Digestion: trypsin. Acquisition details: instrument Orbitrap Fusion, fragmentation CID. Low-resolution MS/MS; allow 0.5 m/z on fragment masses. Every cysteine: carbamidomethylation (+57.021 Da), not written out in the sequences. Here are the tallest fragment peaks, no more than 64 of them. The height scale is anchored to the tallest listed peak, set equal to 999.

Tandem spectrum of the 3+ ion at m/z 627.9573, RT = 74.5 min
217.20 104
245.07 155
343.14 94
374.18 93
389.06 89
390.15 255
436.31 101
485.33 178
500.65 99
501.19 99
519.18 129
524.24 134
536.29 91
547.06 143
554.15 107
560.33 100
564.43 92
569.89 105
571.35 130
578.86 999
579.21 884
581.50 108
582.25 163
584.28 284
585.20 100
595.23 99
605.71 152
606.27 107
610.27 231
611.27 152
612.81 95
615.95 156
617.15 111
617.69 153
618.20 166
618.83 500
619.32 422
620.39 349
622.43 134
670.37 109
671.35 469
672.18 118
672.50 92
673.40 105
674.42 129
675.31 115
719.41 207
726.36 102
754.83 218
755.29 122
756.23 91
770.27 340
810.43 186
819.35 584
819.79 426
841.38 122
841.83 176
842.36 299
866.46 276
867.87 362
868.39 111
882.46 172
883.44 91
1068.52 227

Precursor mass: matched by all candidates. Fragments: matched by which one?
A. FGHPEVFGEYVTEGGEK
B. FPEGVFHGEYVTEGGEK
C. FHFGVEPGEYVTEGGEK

B. Matched b and y ions by option: 11 for A, 16 for B and 12 for C.

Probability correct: 99%
Ions assigned: 217.20 a2 | 245.07 b2 | 374.18 b3 | 390.15 y4 | 436.31 b8++ | 519.18 y5 | 579.21 y16+++ | 582.25 b10++ | 719.41 y7 | 726.36 y13++ | 754.83 y14++ | 819.35 y15++ | 867.87 y16++ | 882.46 y8 | 883.44 y8 M+1 | 1068.52 y10